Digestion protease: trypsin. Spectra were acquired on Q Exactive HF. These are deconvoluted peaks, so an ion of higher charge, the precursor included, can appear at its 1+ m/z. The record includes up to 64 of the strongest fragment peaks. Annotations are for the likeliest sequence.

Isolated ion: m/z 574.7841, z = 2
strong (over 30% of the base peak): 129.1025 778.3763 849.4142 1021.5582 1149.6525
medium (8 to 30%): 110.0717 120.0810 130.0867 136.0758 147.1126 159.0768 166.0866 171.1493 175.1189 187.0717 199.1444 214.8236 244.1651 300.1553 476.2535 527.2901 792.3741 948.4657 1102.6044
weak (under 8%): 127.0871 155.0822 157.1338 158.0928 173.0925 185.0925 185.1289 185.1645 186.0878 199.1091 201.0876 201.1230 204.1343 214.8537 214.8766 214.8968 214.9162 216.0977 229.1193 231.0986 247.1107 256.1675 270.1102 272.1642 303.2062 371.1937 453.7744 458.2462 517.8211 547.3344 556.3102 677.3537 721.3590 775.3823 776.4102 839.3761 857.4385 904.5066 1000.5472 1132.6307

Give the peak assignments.
147.1126,y(1)
476.2535,y(4)
721.3590,y(7)
778.3763,y(8)
849.4142,y(9)
187.0717,b(2)
300.1553,b(3)
371.1937,b(4)
129.1025,y(1)-H2O
130.0867,y(1)-NH3
458.2462,y(4)-H2O
159.0768,a(2)
272.1642,a(3)
186.0878,internal-AGG
256.1675,internal-AIA

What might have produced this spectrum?
1) DAIAGGSTPTMK: 0.99

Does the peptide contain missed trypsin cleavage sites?
No, none.